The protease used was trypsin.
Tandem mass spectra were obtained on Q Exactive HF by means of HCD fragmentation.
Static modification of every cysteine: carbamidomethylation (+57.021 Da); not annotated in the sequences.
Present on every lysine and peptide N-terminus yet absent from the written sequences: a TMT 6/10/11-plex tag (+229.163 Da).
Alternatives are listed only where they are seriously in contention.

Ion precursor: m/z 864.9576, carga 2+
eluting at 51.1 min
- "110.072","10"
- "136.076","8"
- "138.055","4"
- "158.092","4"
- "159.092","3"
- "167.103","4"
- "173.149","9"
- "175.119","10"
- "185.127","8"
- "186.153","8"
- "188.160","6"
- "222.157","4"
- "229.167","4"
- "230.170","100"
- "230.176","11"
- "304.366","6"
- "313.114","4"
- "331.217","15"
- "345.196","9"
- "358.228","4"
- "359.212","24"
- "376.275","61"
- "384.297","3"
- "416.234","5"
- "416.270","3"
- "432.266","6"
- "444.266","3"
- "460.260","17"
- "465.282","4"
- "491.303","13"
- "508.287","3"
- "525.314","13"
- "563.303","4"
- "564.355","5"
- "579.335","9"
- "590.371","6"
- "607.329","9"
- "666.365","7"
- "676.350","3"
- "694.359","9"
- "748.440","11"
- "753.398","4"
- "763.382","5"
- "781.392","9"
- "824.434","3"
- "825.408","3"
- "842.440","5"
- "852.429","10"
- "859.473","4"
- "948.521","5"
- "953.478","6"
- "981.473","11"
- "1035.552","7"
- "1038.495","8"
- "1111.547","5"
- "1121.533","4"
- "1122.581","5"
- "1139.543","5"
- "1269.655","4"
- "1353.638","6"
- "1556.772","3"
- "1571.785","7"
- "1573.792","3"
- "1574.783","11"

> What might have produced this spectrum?
ETFSSAEGTVDK
Confidence: high

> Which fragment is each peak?
376.275 y1; 491.303 y2; 590.371 y3; 748.440 y5; 948.521 y7; 1035.552 y8; 1122.581 y9; 1269.655 y10; 359.212 b1; 460.260 b2; 607.329 b3; 694.359 b4; 781.392 b5; 852.429 b6; 981.473 b7; 1038.495 b8; 1139.543 b9; 1353.638 b11; 859.473 y6-H2O; 676.350 b4-H2O; 763.382 b5-H2O; 1121.533 b9-H2O; 331.217 a1; 432.266 a2; 579.335 a3; 666.365 a4; 753.398 a5; 824.434 a6; 953.478 a7; 1111.547 a9; 230.170 intact tag

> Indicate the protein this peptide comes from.
Transcriptional regulator ATRX (ATRX, P46100), residues 886 to 897.

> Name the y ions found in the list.
y1, y2, y3, y5, y7, y8, y9 and y10.